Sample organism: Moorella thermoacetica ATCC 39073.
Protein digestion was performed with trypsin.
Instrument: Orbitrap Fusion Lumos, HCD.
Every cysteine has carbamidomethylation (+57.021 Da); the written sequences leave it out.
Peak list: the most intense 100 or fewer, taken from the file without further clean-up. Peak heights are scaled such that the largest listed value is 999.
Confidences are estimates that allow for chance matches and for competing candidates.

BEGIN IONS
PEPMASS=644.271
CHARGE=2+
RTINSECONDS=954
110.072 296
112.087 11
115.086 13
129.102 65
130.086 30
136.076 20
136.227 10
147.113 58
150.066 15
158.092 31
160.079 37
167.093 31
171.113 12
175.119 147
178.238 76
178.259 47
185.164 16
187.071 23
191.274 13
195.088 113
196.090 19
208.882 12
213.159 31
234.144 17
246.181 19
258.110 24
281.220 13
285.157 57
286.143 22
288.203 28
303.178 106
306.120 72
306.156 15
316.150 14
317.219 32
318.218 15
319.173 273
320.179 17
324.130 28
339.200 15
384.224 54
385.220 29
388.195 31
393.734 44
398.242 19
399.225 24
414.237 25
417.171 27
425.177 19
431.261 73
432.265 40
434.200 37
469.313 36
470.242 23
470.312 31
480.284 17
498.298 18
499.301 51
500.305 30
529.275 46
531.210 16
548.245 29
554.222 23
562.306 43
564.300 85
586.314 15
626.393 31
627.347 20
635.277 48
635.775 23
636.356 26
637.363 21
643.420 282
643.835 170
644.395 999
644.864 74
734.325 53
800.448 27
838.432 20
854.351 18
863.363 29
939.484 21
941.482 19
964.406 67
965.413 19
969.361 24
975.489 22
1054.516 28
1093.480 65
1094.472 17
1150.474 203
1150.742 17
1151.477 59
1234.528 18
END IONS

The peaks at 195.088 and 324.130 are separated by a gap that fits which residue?
The match is glutamate (E): gap 129.042, residue mass 129.043.

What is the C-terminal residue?
Arginine [R].

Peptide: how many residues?
The peptide has 11 residues.

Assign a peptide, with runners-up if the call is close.
HGETEWNN[Deamidated]SGR - 99%

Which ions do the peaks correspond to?
- 110.072: imm H
- 112.087: imm R-NH3
- 158.092: y1-NH3
- 167.093: a2
- 175.119: y1
- 187.071: GE internal
- 195.088: b2
- 196.090: b2 isotope
- 306.120: b3-H2O
- 319.173: y3
- 320.179: y3 isotope
- 324.130: b3
- 417.171: y4-NH3
- 425.177: b4
- 434.200: y4
- 531.210: y5-NH3
- 548.245: y5
- 554.222: b5
- 635.277: p-H2O++
- 635.775: p-H2O++ isotope
- 734.325: y6
- 854.351: b7
- 863.363: y7
- 964.406: y8
- 965.413: y8 isotope
- 969.361: b8
- 1150.474: y10
- 1151.477: y10 isotope

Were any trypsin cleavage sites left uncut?
None present.

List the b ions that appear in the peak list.
b2, b3, b4, b5, b7 and b8.

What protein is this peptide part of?
Alpha-ribazole phosphatase (Moth_1105, Q2RJH0), residues 11 to 21; the same sequence is also encoded elsewhere (other genes: 1).

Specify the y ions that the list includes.
y1, y3, y4, y5, y6, y7, y8 and y10.